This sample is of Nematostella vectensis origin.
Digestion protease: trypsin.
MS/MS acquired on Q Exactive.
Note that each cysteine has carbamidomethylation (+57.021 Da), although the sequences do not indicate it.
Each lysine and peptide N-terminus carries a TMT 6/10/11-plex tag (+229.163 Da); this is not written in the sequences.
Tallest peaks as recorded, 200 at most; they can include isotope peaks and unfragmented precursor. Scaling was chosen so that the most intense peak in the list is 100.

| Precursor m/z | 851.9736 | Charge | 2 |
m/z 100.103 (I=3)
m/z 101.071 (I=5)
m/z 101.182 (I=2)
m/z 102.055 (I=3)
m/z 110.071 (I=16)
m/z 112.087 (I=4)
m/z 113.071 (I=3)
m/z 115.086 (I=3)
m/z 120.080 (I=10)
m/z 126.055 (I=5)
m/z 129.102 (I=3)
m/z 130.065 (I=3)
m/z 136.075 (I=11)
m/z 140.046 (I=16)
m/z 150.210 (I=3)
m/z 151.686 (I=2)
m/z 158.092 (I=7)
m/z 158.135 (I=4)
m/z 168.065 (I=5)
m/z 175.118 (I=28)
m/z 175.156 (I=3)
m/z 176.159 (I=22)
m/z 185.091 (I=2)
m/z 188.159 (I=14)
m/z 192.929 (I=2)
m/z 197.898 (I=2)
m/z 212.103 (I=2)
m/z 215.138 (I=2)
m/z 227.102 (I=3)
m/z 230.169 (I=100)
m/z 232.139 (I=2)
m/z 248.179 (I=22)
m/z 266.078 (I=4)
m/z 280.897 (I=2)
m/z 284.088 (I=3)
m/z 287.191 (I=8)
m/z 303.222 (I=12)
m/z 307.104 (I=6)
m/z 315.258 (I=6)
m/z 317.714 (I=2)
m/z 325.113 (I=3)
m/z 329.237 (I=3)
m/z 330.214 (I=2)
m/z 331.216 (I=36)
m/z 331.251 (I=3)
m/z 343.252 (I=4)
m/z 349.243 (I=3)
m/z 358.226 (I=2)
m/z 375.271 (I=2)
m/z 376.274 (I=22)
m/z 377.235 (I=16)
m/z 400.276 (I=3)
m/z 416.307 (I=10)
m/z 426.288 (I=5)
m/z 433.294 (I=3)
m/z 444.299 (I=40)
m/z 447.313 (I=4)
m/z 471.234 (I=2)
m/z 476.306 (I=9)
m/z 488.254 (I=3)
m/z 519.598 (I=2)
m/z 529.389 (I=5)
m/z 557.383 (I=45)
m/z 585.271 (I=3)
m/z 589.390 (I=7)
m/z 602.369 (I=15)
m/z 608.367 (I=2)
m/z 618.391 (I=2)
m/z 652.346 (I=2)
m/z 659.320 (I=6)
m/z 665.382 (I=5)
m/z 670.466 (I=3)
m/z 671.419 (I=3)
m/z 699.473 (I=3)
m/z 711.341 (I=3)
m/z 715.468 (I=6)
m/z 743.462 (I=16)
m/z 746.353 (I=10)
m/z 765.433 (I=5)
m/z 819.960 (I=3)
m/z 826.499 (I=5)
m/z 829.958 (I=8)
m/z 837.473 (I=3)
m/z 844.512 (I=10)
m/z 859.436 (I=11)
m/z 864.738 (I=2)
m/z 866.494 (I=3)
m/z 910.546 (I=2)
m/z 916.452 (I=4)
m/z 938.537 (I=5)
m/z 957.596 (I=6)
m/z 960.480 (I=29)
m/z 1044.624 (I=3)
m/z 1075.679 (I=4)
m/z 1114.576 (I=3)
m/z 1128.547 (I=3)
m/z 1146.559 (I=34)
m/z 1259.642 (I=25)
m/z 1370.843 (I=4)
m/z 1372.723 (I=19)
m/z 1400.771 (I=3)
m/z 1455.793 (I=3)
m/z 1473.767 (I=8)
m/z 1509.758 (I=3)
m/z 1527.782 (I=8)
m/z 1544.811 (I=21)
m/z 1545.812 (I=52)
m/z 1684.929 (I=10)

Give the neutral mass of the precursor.
Evaluating 2 × (m/z − 1.00728) gives 1701.933 Da.

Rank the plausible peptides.
TLLWTLSGNQGQR (confidence 99%)

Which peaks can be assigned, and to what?
imm. Q: 101.071
imm. R-NH3: 112.087
y1-NH3: 158.092
y1: 175.118
whole tag: 230.169
a1: 303.222
b1: 331.216
a2: 416.307
b2-H2O: 426.288
b2: 444.299
y4-NH3: 471.234
y4: 488.254
a3: 529.389
b3: 557.383
y5-NH3: 585.271
y6: 659.320
a4: 715.468
b4: 743.462
y7: 746.353
b5-H2O: 826.499
b5: 844.512
y8: 859.436
b6: 957.596
y9: 960.480
b7: 1044.624
y10-H2O: 1128.547
y10: 1146.559
y11: 1259.642
y12: 1372.723
b11: 1400.771

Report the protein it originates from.
MAM domain-containing protein (NEMVEDRAFT_v1g152653, A7TAQ7), residues 56 to 68.

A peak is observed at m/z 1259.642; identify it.
m/z 1259.642 is identified as y11, representing the last 11 residues (LWTLSGNQGQR), charge 1+.

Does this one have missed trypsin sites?
No missed cleavages.